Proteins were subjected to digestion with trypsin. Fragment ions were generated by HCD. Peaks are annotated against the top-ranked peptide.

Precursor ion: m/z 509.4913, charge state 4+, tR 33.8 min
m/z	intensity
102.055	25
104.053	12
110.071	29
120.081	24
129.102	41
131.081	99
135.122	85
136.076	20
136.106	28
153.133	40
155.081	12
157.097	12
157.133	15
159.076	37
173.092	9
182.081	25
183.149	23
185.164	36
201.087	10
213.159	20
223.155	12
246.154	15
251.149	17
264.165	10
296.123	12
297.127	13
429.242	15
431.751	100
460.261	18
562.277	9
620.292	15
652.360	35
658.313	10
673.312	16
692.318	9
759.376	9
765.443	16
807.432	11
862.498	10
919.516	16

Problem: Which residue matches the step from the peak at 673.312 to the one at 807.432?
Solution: Observed difference: 134.120. Matching residue: lysine (K) with a heavy SILAC label. Residue mass: 134.115.

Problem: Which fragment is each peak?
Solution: 153.133 -> y1 +K[Label:13C(6)] | 429.242 -> y3 +FE | 673.312 -> y5 +ED | 807.432 -> y6 +K[Label:13C(6)] | 562.277 -> y9^2 +ANM | 692.318 -> y11^2 +EM | 759.376 -> y12^2 +K[Label:13C(6)] | 159.076 -> b2 +SA | 135.122 -> y1-18 | 136.106 -> y1-17 | 264.165 -> y2-18 | 131.081 -> a2 | 102.055 -> Imm-E | 104.053 -> Imm-M | 120.081 -> Imm-F

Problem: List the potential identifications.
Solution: {"SAETEK[Label:13C(6)]EMANMK[Label:13C(6)]EDFEK[Label:13C(6)]": "99%"}

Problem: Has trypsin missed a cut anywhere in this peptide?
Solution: Count: 0.

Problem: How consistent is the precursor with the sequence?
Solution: Error in ppm: -2.9 (calculated m/z 509.4928).